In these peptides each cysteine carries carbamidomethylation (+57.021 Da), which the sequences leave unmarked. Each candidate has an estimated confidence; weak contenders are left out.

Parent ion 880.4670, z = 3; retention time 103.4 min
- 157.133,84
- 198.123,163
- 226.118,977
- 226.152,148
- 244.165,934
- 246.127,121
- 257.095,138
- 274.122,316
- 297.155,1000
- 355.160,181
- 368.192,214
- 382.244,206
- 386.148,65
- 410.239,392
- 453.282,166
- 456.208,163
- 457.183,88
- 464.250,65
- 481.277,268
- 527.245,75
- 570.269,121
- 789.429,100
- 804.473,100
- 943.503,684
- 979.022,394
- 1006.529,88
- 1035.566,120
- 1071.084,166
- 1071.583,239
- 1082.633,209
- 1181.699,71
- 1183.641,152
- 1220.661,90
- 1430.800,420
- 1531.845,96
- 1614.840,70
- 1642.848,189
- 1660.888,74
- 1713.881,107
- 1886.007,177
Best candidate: LCPQAIAPQETPLTLSDRFASVPK
Est. probability: 99%
Competing matches: -
Formula: C117H191N31O36S
Mass error: +0.1 ppm
Share of listed intensity explained: 82%
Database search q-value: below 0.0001
Organism: Ruegeria pomeroyi
Observed mass: 2638.379 Da
Stretches of unproven order: L1-C2, P3-Q4, P8-Q9, P12-L13, T14-L15, S16-D17, R18-V22, P23-K24
Identified fragments: 198.123 [int. PQ-CO], 226.118 [int. PQ], 244.165 [y2+], 246.127 [a2+], 274.122 [b2+], 297.155 [int. PQA], 355.160 [int. PQE], 386.148 [int. CPQ], 410.239 [int. PQAI], 456.208 [int. PQET], 457.183 [int. CPQA], 481.277 [int. PQAIA], 570.269 [b5+], 789.429 [y22+++], 804.473 [y7+], 943.503 [y17++], 979.022 [y18++], 1006.529 [y9+], 1035.566 [y19++], 1071.084 [y20++], 1071.583 [y20++ M+1], 1183.641 [y22++], 1220.661 [y11+], 1430.800 [y13+], 1531.845 [y14+], 1660.888 [y15+], 1886.007 [y17+]

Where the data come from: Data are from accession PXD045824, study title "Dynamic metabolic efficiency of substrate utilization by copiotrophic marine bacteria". The study covers Alteromonas macleodii and Ruegeria pomeroyi DSS-3. Sample conditions: strain: DSS-3; material: cells; medium: glucose + acetate. Protease used: trypsin. Measured on Orbitrap Fusion.